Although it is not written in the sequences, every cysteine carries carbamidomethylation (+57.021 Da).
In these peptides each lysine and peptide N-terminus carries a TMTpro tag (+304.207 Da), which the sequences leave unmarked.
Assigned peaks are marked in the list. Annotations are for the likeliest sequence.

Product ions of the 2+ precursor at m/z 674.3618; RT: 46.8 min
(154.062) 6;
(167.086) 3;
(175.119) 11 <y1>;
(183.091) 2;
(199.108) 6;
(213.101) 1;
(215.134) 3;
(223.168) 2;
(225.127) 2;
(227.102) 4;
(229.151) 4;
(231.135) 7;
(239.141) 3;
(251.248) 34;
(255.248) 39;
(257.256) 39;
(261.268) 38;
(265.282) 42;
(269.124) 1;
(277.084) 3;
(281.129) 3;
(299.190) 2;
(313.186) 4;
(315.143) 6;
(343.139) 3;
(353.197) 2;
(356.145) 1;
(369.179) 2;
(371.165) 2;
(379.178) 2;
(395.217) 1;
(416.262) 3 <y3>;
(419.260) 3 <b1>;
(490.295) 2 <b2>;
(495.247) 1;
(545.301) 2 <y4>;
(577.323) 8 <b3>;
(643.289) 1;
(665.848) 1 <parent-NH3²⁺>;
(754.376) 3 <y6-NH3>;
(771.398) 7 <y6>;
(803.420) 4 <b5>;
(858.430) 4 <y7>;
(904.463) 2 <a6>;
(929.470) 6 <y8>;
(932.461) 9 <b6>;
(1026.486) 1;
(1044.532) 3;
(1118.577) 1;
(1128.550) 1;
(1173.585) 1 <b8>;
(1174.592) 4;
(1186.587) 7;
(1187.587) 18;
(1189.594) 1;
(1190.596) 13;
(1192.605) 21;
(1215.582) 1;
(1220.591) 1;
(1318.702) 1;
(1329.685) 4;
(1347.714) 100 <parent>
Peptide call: NASPEEIQR (prob. 90%)
Mods: only the fixed ones; Molecular formula: C50[13C]7H95N15[15N]2O20; Calculated monoisotopic mass: 1346.7115 Da; Precursor error: -1.8 ppm; Intensity explained: 32%; Bond coverage: 6 of 8; Precursor neutral mass: 1346.709 Da

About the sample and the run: Sampled organism(s): Cricetulus griseus. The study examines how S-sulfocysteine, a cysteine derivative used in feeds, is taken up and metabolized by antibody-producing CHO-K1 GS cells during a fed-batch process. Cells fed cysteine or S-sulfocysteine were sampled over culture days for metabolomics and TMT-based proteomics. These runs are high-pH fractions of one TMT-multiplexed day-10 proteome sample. Experimental condition: run type: fraction series; strain: CHO-K1 GS; material: cells; extract: tryptic peptides, high pH reversed-phase fraction; fraction: fraction 1. Proteolysis was carried out with trypsin. Instrument of acquisition: timsTOF Pro.